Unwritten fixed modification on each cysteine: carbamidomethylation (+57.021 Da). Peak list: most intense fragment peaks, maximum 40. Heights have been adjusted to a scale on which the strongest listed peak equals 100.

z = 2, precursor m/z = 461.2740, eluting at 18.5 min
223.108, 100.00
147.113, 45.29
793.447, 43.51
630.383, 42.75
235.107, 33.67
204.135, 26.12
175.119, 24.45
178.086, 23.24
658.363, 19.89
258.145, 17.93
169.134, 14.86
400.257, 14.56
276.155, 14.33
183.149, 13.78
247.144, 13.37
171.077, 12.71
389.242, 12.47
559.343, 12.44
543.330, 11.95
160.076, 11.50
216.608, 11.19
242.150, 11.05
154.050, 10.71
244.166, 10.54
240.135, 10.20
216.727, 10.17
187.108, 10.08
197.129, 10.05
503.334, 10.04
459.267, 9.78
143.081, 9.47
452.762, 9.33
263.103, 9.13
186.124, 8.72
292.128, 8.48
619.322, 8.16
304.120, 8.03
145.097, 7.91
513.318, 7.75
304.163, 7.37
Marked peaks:
  147.11 y1+
  242.15 AGL internal
  258.15 y2-H2O+
  276.16 y2+
  292.13 YAG internal
  389.24 y3+
  452.76 precursor-NH3++
  559.34 y5+
  630.38 y6+
  793.45 y7+
Candidates:
  KYAGLLEK: confident, 99%
PTMs: none
Theoretical neutral mass: 920.5331 Da
Precursor mass error: +0.4 ppm
Share of listed intensity explained: 31%
Backbone bonds with an ion: 6 of 7
Organism: Bos taurus
Order taken from the database: G4-L5

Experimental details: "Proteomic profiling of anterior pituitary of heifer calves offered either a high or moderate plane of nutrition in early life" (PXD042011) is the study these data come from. The origin of the sample is Bos taurus. Recorded for this sample: material: anterior pituitary; time: 21 weeks of age. Enzyme used for proteolysis: trypsin. The spectra come from Q Exactive HF, and fragmentation was by HCD.